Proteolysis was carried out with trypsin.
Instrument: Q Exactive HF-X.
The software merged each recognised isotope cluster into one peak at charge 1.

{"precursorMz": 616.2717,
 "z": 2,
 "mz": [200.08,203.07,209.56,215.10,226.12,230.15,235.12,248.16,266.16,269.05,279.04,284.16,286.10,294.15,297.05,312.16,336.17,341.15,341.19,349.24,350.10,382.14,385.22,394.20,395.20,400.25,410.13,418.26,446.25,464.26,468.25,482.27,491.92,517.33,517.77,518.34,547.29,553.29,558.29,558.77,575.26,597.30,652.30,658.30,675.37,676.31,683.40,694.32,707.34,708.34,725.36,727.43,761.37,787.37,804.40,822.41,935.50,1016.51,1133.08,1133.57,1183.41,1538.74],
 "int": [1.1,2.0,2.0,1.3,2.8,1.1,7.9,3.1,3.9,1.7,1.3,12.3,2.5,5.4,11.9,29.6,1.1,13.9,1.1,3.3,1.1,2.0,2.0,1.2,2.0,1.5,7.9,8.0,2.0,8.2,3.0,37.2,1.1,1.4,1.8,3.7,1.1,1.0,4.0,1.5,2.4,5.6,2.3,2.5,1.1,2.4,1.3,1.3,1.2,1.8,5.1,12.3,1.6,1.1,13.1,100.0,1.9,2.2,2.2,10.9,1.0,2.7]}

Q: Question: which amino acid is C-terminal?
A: Lysine (K)

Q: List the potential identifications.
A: {"S[+79.9663]ELPQDPHTK": "almost certain"}

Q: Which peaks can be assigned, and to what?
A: 248.16 (y2); 385.22 (y3); 482.27 (y4); 597.30 (y5); 725.36 (y6); 822.41 (y7); 935.50 (y8); 468.25 (y8^2); 297.05 (b2); 410.13 (b3); 230.15 (y2-H2O); 464.26 (y4-H2O); 708.34 (y6-NH3); 804.40 (y7-H2O); 279.04 (b2-H2O); 312.16 (b3-H3PO4); 652.30 (b6-H3PO4); 269.05 (a2); 382.14 (a3); 226.12 (PQ internal); 235.12 (PH internal); 336.17 (PHT internal); 341.15 (PQD internal); 575.26 (PQDPH internal); 676.31 (PQDPHT internal)

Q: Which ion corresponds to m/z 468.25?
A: Peak at m/z 468.25, assigned y8^2: the last 8 residues (LPQDPHTK), charge 2+.